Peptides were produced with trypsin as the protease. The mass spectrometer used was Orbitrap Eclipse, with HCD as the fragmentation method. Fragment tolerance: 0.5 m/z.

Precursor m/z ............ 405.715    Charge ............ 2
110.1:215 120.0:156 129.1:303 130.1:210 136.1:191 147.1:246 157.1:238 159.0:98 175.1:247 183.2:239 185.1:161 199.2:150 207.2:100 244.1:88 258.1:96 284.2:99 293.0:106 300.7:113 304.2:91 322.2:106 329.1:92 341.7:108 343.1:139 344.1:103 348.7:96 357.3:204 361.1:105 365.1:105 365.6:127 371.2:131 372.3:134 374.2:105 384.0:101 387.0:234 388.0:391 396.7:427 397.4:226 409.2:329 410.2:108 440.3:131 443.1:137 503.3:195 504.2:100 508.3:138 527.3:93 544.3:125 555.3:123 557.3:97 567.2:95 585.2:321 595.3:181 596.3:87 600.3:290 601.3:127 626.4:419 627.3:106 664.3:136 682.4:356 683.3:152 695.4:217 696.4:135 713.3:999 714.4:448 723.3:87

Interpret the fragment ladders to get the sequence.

With a charge of 2+, the precursor at m/z 405.715 amounts to 809.415 Da as a neutral molecule.

y ions, from the C-terminus, starting at water plus a proton (19.018):
y1 147.1: +128.1 = K/Q
y2 284.2: +137.1 = H
y3 440.3: +156.1 = R
y4 555.3: +115.0 = D
y5 626.4: +71.1 = A
y6 713.3: +86.9 = S
From the end of the y ladder to the whole peptide (MH+): 97.1 = P

b ions: N-terminus first, starting mass one proton (1.007):
b2 185.1: +184.1 = a mass that would fit A + L/I, or P + S
b 371.2: +186.1 = a mass that would fit W, or A + D, or E + G, or S + V
b 527.3: +156.1 = R
b 664.3: +137.0 = H
From: last b ion; to: whole peptide (MH+ - H2O); difference: 128.1 = K/Q

Record: peptide PSADRHK, matched; mass 809.414 Da, calculated. The mass differences alone cannot distinguish K from Q.

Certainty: confident, 99%
Marked peaks: 147.1 -> y1+, 284.2 -> y2+, 440.3 -> y3+, 555.3 -> y4+, 626.4 -> y5+, 713.3 -> y6+, 185.1 -> b2+, 371.2 -> b4+, 527.3 -> b5+, 664.3 -> b6+, 129.1 -> y1-H2O+, 157.1 -> a2+, 396.7 -> prec-H2O++, 110.1 -> immonium H, 627.3 -> y5+ M+1, 714.4 -> y6+ M+1